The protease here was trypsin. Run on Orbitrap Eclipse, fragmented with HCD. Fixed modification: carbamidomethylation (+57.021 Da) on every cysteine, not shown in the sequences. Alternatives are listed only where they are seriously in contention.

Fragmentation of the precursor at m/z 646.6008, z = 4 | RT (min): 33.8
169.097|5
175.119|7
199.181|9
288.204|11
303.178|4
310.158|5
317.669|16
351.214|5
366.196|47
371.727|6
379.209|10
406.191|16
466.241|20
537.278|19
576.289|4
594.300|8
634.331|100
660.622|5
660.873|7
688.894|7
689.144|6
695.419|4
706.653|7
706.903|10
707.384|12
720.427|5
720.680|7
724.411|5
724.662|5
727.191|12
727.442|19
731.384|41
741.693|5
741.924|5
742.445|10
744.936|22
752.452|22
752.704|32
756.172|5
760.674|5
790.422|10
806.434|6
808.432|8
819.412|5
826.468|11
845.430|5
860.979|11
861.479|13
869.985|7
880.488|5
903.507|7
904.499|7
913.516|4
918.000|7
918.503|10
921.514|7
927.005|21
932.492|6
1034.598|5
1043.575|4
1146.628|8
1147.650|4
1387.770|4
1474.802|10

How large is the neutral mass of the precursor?
With 1.00728 as the proton mass, (m/z − 1.00728) × 4 = 2582.374 Da.

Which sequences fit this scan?
1) AAVHSQLTLLIRGQYSNPPAYGAR, 99%

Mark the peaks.
y6+: 634.331
y7++: 366.196
y7+: 731.384
b14++: 744.936
b17++: 927.005
b5+: 466.241
y5+: 537.278
y6++: 317.669
b16-NH3++: 861.479
b7+: 707.384
b16-H2O++: 860.979
b15++: 826.468
b8-H2O+: 790.422
b4+: 379.209
b17-H2O++ isotope: 918.503
b6+: 594.300
b8+: 808.432
b17-H2O++: 918.000
y1+: 175.119
b16++: 869.985
b9+: 921.514
b9-H2O+: 903.507
y8+: 845.430
a4+: 351.214
int. PA: 169.097
b10+: 1034.598
y3+: 303.178
b6-H2O+: 576.289

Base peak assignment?
That's y6+ at m/z 634.331, in other words the last 6 residues (PAYGAR), charge 1+.

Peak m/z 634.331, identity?
Identity of m/z 634.331: y6+ - the last 6 residues (PAYGAR), charge 1+.

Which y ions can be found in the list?
y1, y3, y5, y6, y7 and y8.